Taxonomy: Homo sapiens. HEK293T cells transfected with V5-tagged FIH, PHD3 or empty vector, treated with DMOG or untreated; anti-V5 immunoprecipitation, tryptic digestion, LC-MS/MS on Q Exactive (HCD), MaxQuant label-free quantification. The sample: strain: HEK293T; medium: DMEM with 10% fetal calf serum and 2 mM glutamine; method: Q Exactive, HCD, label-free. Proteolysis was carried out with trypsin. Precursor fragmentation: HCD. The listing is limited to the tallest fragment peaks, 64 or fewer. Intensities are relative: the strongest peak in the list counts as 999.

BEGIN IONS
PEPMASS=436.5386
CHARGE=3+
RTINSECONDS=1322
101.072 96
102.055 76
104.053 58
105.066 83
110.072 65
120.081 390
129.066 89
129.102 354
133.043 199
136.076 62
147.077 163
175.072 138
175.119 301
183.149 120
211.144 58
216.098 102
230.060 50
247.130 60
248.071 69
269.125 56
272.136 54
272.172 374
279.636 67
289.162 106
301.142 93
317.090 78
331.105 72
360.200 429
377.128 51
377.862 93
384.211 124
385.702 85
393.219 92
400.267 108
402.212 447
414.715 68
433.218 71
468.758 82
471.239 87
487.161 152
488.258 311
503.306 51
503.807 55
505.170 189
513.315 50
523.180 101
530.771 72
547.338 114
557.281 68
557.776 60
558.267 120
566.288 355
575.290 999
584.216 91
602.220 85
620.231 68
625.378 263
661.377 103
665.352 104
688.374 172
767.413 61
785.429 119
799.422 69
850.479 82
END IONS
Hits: {"SSC[Carbamidomethyl]STPLSQANR": "99%"}
Elemental formula: C50H86N18O21S | Precursor error: +0.3 ppm | Share of listed intensity explained: 50% | Bonds covered: 8 of 11 | From protein: Eukaryotic translation initiation factor 4E transporter (EIF4ENIF1, Q9NRA8) | Protein positions: 765-776 | Observed mass: 1306.594 Da | Residues whose order the peaks leave open: C3-T5
Marked peaks: 101.07 Imm-Q, 133.04 Imm-C(cam), 147.08 a(2), 175.07 b(2), 175.12 y(1), 183.15 int PL-28, 211.14 int PL, 216.10 int SQ, 230.06 int SC[Carbamidomethyl]-18, 248.07 int SC[Carbamidomethyl], 272.14 y(2)-17, 279.64 y(5)-17^2+, 289.16 y(2), 317.09 b(3)-18, 360.20 y(3), 384.21 y(7)-18^2+, 393.22 y(7)^2+, 488.26 y(4), 505.17 b(5)-18, 523.18 b(5), 557.28 y(5)-18, 558.27 y(5)-17, 575.29 y(5), 602.22 b(6)-18, 620.23 b(6), 688.37 y(6), 767.41 y(7)-18, 785.43 y(7)